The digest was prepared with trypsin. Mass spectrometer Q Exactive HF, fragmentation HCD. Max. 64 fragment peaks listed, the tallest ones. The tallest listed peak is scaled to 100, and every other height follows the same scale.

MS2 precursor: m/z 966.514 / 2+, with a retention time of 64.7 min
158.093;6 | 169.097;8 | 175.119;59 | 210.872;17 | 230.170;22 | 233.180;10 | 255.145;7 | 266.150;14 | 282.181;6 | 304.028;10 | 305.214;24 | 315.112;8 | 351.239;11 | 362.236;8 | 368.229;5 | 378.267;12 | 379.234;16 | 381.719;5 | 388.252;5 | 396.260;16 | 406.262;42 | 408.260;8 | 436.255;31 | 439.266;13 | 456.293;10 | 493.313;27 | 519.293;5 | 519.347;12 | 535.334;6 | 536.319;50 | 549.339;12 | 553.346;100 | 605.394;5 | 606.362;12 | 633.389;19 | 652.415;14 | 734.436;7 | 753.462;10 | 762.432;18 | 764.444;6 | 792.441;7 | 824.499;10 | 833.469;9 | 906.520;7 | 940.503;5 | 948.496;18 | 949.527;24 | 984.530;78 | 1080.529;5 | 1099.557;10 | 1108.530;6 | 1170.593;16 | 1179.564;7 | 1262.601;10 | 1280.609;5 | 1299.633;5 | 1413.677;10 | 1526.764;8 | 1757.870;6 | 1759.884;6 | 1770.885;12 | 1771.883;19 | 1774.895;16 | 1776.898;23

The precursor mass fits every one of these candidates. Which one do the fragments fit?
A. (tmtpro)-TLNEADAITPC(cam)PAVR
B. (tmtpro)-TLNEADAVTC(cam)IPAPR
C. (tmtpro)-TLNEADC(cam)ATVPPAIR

C, which is (tmtpro)-TLNEADC(cam)ATVPPAIR. Matched fragment ions of the b and y series: 13 for A, 14 for B and 21 for C.

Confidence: confident, 99%
Fragment assignments: y5 at 553.346; y9 at 984.530; y1 at 175.119; y5-NH3 at 536.319; b1 at 406.262; cleaved tag at 305.214; b3 at 633.389; b6 at 948.496; b4 at 762.432; internal PPAI at 379.234; y11 at 1170.593; internal PPA at 266.150; y6 at 652.415; y4-NH3 at 439.266; b2 at 519.347; a1 at 378.267; y13 at 1413.677; y7 at 753.462; y4 at 456.293; y10 at 1099.557; b9-H2O at 1262.601; y8 at 824.499; b5 at 833.469; internal PA at 169.097; y14 at 1526.764; b8 at 1179.564; a4 at 734.436; b7 at 1108.530; internal PAI at 282.181; y1-NH3 at 158.093; b9 at 1280.609; a3 at 605.394; y12 at 1299.633; a7 at 1080.529; y7-H2O(2+) at 368.229